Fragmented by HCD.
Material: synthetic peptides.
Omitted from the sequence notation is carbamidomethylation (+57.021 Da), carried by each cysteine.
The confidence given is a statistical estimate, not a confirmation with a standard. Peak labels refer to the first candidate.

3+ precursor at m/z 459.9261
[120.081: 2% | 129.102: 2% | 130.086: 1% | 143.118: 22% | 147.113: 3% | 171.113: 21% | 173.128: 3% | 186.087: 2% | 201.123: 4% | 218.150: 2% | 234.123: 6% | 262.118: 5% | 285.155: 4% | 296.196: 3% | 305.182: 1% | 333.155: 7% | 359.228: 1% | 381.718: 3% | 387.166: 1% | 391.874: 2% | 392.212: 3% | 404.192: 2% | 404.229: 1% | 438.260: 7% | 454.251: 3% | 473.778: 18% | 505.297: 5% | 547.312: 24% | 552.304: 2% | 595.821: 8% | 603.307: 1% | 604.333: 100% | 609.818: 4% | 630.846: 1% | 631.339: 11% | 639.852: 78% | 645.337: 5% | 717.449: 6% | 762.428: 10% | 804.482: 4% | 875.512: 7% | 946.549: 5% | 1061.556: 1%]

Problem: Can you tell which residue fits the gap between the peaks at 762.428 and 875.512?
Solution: The gap equals 113.084 and corresponds to leucine or isoleucine (L/I), which has a residue mass of 113.084.

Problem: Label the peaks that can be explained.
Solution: y1 +K = 147.11, y2 +A = 218.15, y3 +S = 305.18, y7 = 762.43, y7++ = 381.72, y8 +L = 875.51, y8++ = 438.26, y9 +A = 946.55, y9++ = 473.78, y10++ +F = 547.31, y11++ +N = 604.33, y12++ +A = 639.85, b2 +VA = 171.11, b3 +N = 285.16, y1-H2O = 129.10, y1-NH3 = 130.09, y2-NH3 = 201.12, y11-NH3++ = 595.82, y12-H2O++ = 630.85, y12-NH3++ = 631.34, a2 = 143.12, precursor-NH3+++ = 454.25, int(AN) = 186.09, int(NF-CO) = 234.12, int(NF) = 262.12, int(ANF) = 333.16, int(ANFA) = 404.19, F immonium = 120.08

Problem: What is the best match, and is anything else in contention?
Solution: VANFALGMRISAK (99%)

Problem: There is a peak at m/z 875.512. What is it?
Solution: The identity of the m/z 875.512 peak is y8: the last 8 residues (LGMRISAK), charge 1+.

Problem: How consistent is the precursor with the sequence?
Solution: -2.4 ppm, based on a calculated m/z of 459.9272.